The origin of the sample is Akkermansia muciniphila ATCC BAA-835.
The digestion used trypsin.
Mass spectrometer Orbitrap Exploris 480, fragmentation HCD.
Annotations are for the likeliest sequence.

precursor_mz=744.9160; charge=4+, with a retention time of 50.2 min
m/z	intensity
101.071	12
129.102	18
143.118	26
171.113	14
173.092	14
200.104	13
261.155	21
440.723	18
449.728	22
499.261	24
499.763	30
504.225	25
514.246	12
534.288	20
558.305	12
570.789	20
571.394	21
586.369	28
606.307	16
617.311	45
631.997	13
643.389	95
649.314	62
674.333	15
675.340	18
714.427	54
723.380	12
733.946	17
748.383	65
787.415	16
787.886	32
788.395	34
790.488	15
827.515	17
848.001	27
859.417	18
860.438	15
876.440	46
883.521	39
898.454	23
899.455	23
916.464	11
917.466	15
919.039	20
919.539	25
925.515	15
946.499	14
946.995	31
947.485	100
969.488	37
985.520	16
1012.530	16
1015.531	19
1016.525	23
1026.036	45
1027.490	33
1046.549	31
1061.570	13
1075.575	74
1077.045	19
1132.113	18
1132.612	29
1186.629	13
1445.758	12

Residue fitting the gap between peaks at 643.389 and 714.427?
The peaks are 71.038 apart, matching alanine (A) with residue mass 71.037.

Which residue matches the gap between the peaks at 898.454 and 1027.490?
The step is 129.036; glutamate (E) has residue mass 129.043 and matches it.

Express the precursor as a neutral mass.
(m/z − 1.00728) × 4 = 2975.635 Da.

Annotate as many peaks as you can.
586.369 → y6
643.389 → y7 +G
714.427 → y8 +A
827.515 → y9 +L
733.946 → y15²⁺
790.488 → y16²⁺ +L
848.001 → y17²⁺ +D
883.521 → y18²⁺ +A
919.039 → y19²⁺ +A
925.515 → y27³⁺
898.454 → b8
449.728 → b8²⁺
1027.490 → b9 +E
514.246 → b9²⁺
570.789 → b10²⁺ +L
606.307 → b11²⁺ +A
969.488 → b18²⁺
1026.036 → b19²⁺ +I
1075.575 → b20²⁺ +V
1132.113 → b21²⁺ +L
440.723 → b8-H2O²⁺
899.455 → b8 isotope
919.539 → y19²⁺ isotope
1132.612 → b21²⁺ isotope

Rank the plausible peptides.
1) TTLERCPPELAADLVDRGIVLAGGGALLR - confident, 99%
Probably co-isolated: GIPFMQIPTTVVAQVDSSVGGK, 3+, precursor 744.40. Ions: b2 171.113, y3 261.155, y6 534.288, y7 649.314, b6 674.333, y8 748.383, b7 787.415, y9 876.440, y10 947.485, b9 985.520, y11 1046.549